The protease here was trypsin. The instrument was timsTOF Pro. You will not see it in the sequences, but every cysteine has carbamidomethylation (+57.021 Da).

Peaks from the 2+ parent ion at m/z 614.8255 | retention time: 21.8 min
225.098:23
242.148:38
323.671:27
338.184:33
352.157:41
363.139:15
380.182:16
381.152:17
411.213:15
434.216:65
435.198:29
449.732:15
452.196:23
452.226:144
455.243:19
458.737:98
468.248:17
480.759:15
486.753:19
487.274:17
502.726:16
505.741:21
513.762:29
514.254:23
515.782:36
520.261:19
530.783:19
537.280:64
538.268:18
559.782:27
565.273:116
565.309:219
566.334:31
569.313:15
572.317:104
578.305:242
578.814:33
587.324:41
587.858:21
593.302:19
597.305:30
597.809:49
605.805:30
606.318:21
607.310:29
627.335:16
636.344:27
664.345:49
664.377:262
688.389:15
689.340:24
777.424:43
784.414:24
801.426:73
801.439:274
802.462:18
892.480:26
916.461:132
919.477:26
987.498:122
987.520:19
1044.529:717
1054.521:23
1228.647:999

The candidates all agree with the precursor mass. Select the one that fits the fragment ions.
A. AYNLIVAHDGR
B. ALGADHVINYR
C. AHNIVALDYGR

Answer: B

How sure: high, 99%
Fragment ions:
338.184 y2
452.226 y3
565.309 y4
664.377 y5
801.439 y6
916.461 y7
458.737 y7^2+
987.498 y8
1044.529 y9
242.148 b3
565.273 b6
664.345 b7
777.424 b8
1054.521 b10
434.216 y3-18
435.198 y3-17
784.414 y6-17
449.732 y7-18^2+
513.762 y9-18^2+
514.254 y9-17^2+
323.671 b7-18^2+
537.280 a6
636.344 a7
606.318 p-17^2+
1228.647 p
381.152 internal-GADH